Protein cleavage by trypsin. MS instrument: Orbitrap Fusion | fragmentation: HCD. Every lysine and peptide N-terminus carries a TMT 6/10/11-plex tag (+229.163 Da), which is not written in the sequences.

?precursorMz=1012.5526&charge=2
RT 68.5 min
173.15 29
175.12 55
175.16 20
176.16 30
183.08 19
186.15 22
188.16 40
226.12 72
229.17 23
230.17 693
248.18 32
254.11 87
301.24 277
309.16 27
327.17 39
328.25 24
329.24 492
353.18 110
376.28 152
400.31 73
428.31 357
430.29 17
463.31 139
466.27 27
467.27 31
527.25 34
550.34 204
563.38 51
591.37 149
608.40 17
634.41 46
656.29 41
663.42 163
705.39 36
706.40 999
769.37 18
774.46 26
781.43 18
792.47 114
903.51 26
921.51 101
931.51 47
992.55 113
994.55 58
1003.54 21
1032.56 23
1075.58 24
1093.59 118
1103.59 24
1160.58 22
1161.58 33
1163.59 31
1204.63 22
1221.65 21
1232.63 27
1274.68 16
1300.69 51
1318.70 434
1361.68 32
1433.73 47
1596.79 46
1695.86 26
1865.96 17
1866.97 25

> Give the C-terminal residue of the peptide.
Residue: lysine (K).

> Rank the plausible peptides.
VVYDPQTAEELSSK [99%]

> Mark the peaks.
{"376.28": "y1", "463.31": "y2", "550.34": "y3", "663.42": "y4", "792.47": "y5", "921.51": "y6", "992.55": "y7", "1093.59": "y8", "1221.65": "y9", "1318.70": "y10", "1433.73": "y11", "1596.79": "y12", "1695.86": "y13", "329.24": "b1", "428.31": "b2", "591.37": "b3", "706.40": "b4", "931.51": "b6", "1032.56": "b7", "1103.59": "b8", "1232.63": "b9", "1361.68": "b10", "774.46": "y5-H2O", "903.51": "y6-H2O", "1075.58": "y8-H2O", "1204.63": "y9-NH3", "1300.69": "y10-H2O", "301.24": "a1", "400.31": "a2", "563.38": "a3", "1003.54": "prec-H2O^2", "226.12": "int. PQ", "309.16": "int. PQT-H2O", "327.17": "int. PQT", "527.25": "int. PQTAE", "656.29": "int. PQTAEE", "230.17": "tag ion"}

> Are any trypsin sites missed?
None were missed.

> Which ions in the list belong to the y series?
y1, y2, y3, y4, y5, y6, y7, y8, y9, y10, y11, y12 and y13.

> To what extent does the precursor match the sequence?
Referenced to the computed m/z of 1012.5512, the error is +1.3 ppm.